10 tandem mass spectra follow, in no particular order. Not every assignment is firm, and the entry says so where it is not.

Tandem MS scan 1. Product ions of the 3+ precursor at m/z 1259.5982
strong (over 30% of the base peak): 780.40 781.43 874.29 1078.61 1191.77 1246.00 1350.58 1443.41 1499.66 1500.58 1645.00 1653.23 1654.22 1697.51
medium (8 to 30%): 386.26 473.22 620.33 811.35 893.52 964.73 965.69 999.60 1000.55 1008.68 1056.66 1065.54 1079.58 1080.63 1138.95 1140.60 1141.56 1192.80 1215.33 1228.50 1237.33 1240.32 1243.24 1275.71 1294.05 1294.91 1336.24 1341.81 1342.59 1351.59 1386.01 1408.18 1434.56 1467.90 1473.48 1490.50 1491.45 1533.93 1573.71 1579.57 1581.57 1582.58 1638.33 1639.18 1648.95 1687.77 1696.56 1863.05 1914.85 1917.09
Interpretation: DGQAMLWDLNEGK(+43.01)HLYTLDGGDIINALC(+57.02)FSPNR (leaning)
Assignments: 386.26 [y3], 473.22 [y4], 620.33 [y5], 780.40 [y6], 893.52 [y7], 964.73 [y8], 999.60 [b17-H2O²⁺], 1008.68 [b17²⁺], 1078.61 [y9], 1079.58 [y9+i], 1138.95 [y20²⁺], 1191.77 [y10], 1192.80 [y10+i], 1237.33 [b22²⁺], 1294.05 [b23²⁺], 1350.58 [b24²⁺], 1490.50 [b27-H2O²⁺], 1499.66 [b27²⁺], 1533.93 [y14], 1579.57 [b28²⁺], 1581.57 [y27²⁺], 1648.95 [y15], 1653.23 [b29²⁺], 1696.56 [b30²⁺], 1863.05 [y17], 1914.85 [b16]

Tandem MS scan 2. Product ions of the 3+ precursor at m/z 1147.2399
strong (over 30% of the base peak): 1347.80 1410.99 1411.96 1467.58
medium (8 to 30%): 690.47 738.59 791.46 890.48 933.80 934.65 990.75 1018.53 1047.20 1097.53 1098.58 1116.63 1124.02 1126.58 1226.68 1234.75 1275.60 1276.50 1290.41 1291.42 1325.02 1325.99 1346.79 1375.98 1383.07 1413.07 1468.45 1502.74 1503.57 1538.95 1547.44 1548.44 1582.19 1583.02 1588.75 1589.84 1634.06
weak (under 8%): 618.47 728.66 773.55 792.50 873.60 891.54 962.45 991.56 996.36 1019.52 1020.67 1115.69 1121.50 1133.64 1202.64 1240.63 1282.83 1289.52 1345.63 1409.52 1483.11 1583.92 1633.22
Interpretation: (+43.01)-FAAQAAHQGTASQYFMLLLLTDGAVTDVEATR (tentative)
Assignments: 690.47 [y6], 738.59 [b14²⁺], 773.55 [y7-H2O], 791.46 [y7], 792.50 [y7+i], 873.60 [y8-NH3], 890.48 [y8], 891.54 [y8+i], 933.80 [b17²⁺], 990.75 [b18²⁺], 1018.53 [y10], 1019.52 [y10+i], 1047.20 [b19²⁺], 1097.53 [b11], 1115.69 [y11-H2O], 1116.63 [y11-NH3], 1133.64 [y11], 1202.64 [b22-H2O²⁺], 1234.75 [y12], 1275.60 [b24²⁺], 1325.02 [b25²⁺], 1347.80 [y13], 1375.98 [b26²⁺], 1483.11 [b28²⁺], 1547.44 [b29²⁺], 1583.02 [b30²⁺], 1633.22 [b31²⁺]

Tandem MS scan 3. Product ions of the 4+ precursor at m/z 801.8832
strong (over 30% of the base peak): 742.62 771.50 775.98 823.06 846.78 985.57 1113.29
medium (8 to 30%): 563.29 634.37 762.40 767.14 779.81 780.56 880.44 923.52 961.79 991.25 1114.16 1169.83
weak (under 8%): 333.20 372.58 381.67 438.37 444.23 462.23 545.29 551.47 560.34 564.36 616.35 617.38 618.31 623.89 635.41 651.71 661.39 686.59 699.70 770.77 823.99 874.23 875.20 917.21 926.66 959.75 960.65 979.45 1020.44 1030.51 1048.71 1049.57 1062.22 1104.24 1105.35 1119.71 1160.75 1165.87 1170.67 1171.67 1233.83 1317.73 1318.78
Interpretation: no peptide assigned

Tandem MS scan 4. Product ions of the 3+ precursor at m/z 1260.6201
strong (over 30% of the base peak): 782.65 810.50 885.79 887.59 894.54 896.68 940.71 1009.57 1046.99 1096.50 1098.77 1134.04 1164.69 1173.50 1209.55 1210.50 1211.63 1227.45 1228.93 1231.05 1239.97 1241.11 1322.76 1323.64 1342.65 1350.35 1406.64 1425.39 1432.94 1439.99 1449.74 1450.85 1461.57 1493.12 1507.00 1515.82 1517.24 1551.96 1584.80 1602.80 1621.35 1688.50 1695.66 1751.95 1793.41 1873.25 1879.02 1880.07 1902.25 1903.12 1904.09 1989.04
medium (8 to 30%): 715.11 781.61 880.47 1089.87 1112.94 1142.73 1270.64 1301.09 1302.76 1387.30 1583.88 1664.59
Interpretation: (+57.02)-IIGDGTRDPC(+57.02)LPYSWISPTTGIIISDLTMEMNR (doubtful) or IIGD(+57.02)GTRDPC(+57.02)LPYSWISPTTGIIISDLTMEMNR (doubtful)
Too few site-determining ions to place the modification firmly.
Assignments (best match): 781.61 [y6], 894.54 [y7], 896.68 [y16²⁺], 1009.57 [y8], 1089.87 [y19²⁺], 1096.50 [y9], 1142.73 [b10], 1173.50 [b21²⁺], 1209.55 [y10], 1322.76 [y11], 1323.64 [y11+i], 1342.65 [b24²⁺], 1515.82 [b13], 1583.88 [y27²⁺], 1602.80 [b14], 1879.02 [y17], 1880.07 [y17+i], 1989.04 [b17]

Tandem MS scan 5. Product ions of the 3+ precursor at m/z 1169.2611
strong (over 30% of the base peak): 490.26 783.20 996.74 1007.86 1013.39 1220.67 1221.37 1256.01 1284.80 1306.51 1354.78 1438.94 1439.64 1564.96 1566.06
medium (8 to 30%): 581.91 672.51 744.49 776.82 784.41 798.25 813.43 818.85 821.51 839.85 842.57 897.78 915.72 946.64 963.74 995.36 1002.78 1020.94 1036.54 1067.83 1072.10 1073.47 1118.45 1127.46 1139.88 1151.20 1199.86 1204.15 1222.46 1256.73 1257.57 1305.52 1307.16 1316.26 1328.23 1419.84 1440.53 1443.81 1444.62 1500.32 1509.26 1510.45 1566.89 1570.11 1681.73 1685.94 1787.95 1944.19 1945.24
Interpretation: no confident match

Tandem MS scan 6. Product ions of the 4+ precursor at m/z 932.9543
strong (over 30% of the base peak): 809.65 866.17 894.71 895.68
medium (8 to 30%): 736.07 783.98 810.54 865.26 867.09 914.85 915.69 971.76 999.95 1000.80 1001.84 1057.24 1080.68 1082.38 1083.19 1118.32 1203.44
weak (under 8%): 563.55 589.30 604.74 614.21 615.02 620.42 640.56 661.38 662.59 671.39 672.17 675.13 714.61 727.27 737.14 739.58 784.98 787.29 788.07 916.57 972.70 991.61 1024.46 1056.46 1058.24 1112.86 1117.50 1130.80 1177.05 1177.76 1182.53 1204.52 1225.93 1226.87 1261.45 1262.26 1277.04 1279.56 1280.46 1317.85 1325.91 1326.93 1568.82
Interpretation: FQSSAVM(+15.99)ALQEASEAYLVGLFEDTNLC(+57.02)AIHAK(+43.01)R (doubtful)
Assignments: 563.55 [y9²⁺], 620.42 [b6], 671.39 [y11²⁺], 736.07 [y12²⁺], 783.98 [b15²⁺], 809.65 [y13²⁺], 865.26 [b16²⁺], 894.71 [y15²⁺], 971.76 [b18²⁺], 999.95 [b19²⁺], 1000.80 [y17²⁺], 1082.38 [y18²⁺], 1279.56 [b12], 1325.91 [y23²⁺]

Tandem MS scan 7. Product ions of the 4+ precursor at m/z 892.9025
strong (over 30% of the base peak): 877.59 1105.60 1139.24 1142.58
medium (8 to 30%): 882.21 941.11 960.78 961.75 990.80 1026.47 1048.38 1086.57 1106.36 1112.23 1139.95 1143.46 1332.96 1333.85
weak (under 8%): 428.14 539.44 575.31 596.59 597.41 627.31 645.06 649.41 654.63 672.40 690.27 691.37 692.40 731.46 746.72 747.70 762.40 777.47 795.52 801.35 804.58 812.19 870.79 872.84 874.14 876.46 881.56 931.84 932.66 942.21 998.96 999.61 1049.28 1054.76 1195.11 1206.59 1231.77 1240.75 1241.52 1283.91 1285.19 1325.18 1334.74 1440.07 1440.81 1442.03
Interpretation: none found

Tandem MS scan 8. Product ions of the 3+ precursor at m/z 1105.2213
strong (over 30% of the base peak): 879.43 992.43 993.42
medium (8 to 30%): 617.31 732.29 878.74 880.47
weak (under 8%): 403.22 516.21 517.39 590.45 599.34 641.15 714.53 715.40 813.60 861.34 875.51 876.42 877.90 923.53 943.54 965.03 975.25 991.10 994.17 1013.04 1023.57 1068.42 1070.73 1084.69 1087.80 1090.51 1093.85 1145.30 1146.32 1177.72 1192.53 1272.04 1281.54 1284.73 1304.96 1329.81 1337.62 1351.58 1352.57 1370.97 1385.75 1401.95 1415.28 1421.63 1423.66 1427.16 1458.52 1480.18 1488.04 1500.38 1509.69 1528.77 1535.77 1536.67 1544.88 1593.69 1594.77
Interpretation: (+43.01)-SLLESC(+57.02)PINC(+57.02)QLLEALVALYLQTNQHDK (doubtful)
Assignments: 992.43 [b17²⁺], 1084.69 [b19²⁺], 1535.77 [y26²⁺]

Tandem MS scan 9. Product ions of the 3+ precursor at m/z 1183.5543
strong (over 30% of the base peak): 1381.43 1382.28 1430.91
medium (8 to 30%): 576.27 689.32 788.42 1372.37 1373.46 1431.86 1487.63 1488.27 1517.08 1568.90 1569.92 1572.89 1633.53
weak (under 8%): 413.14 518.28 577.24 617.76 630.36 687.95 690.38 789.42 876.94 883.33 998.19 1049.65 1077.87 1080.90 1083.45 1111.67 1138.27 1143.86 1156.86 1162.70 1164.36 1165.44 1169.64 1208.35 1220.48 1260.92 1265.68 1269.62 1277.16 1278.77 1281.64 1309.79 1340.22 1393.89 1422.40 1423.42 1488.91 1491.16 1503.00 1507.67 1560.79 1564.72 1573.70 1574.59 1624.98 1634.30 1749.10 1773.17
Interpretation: (+43.01)-GALQYLVPILTQTLTKQDENDDDDDWNPC(+57.02)K (tentative)
Assignments: 413.14 [b4], 518.28 [y4], 576.27 [b5], 577.24 [b5+i], 689.32 [b6], 690.38 [b6+i], 788.42 [b7], 789.42 [b7+i], 1111.67 [b10], 1164.36 [y9], 1165.44 [y9+i], 1372.37 [y23-H2O²⁺], 1381.43 [y23²⁺], 1430.91 [y24²⁺], 1487.63 [y25²⁺], 1568.90 [y26²⁺]

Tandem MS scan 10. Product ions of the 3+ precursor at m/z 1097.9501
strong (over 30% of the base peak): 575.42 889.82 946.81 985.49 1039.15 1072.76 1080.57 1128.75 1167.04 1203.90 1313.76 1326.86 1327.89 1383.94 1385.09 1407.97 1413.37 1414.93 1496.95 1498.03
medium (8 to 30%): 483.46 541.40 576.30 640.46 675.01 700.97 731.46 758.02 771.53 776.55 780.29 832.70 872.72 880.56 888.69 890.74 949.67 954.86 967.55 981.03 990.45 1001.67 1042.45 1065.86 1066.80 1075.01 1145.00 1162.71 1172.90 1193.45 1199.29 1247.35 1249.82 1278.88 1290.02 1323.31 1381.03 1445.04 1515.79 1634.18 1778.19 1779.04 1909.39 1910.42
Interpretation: RLGSLLPVLS(+79.97)PTSLPSPLPATLETPVPAFLK (tentative) or RLGSLLPVLSPTS(+79.97)LPSPLPATLETPVPAFLK (doubtful) or RLGSLLPVLSPT(+79.97)SLPSPLPATLETPVPAFLK (doubtful)
Too few site-determining ions to place the modification firmly.
Assignments (best match): 575.42 [y5], 576.30 [y5+i], 640.46 [b6], 771.53 [y7], 872.72 [y8], 889.82 [y17²⁺], 949.67 [b9], 954.86 [b19-H3PO4²⁺], 990.45 [b20-H3PO4²⁺], 1001.67 [y9], 1039.15 [b20²⁺], 1326.86 [y25²⁺], 1383.94 [y13], 1385.09 [y13+i], 1407.97 [b27²⁺], 1496.95 [y14], 1498.03 [y14+i], 1778.19 [y17], 1779.04 [y17+i]

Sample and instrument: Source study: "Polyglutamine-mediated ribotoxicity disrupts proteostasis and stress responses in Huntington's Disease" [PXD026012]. Species in the dataset: Homo sapiens and Mus musculus. Protease: trypsin. Expect fragment mass errors of up to 0.5 m/z.